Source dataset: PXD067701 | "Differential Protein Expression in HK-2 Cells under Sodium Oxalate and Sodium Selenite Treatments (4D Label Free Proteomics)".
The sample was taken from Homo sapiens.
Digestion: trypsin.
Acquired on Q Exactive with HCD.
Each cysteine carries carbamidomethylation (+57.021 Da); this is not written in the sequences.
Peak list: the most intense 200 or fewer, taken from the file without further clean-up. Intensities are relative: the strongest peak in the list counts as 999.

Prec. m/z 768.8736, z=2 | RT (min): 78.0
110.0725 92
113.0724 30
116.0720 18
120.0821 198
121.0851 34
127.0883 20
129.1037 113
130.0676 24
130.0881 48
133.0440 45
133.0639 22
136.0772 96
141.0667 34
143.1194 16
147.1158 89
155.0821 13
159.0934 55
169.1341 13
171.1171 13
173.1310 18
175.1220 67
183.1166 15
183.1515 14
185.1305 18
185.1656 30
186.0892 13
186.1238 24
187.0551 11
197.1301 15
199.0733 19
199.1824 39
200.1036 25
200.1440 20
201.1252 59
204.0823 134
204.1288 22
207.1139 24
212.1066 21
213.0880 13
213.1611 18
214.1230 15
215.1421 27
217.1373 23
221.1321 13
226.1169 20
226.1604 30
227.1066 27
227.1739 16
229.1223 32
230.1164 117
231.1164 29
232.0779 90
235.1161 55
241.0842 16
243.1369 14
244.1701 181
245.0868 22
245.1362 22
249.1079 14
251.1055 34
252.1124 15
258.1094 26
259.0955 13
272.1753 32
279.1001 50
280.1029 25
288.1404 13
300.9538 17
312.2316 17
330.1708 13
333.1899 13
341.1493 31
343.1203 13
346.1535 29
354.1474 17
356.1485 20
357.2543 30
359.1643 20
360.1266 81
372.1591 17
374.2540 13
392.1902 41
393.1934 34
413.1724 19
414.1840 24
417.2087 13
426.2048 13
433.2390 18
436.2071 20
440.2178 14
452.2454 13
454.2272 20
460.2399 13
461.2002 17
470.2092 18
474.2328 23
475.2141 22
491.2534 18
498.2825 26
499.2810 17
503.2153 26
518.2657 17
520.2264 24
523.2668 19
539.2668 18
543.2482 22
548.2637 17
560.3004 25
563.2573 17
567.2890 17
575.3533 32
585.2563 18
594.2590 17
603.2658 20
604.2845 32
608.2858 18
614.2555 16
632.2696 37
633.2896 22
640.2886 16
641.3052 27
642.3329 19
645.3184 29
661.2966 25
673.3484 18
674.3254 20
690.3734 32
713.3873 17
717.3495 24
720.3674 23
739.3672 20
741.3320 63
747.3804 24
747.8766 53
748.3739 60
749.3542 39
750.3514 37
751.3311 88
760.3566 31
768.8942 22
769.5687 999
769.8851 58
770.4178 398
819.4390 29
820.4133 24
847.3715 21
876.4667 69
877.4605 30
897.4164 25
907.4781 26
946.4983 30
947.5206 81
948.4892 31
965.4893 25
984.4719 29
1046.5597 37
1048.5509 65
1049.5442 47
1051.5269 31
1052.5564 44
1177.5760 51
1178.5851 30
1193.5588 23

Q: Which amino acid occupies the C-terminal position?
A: K, that is, lysine.

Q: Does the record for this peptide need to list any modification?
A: Modifications to report: none.

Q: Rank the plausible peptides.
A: CAQETAWDFALPK
Estimated confidence: 0.99

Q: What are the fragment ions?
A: y(1) (147.1158), y(2) (244.1701), y(3) (357.2543), y(5) (575.3533), y(6) (690.3734), y(7) (876.4667), y(8) (947.5206), y(9) (1048.5509), y(10) (1177.5760), b(2) (232.0779), b(3) (360.1266), y(1)-H2O (129.1037), y(1)-NH3 (130.0881), y(6)-NH3 (673.3484), a(1) (133.0440), a(2) (204.0823), parent-NH3^2 (760.3566), immonium F (120.0821), immonium W (159.0934), immonium F iso1 (121.0851), y(10) iso1 (1178.5851)

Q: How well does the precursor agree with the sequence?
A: The calculated value is m/z 768.8612, and the resulting error is +16.1 ppm.

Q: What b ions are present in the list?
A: b2 and b3.

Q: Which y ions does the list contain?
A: y1, y2, y3, y5, y6, y7, y8, y9 and y10.

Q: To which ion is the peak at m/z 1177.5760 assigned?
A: m/z 1177.5760 = y(10); the last 10 residues (ETAWDFALPK), charge 1+.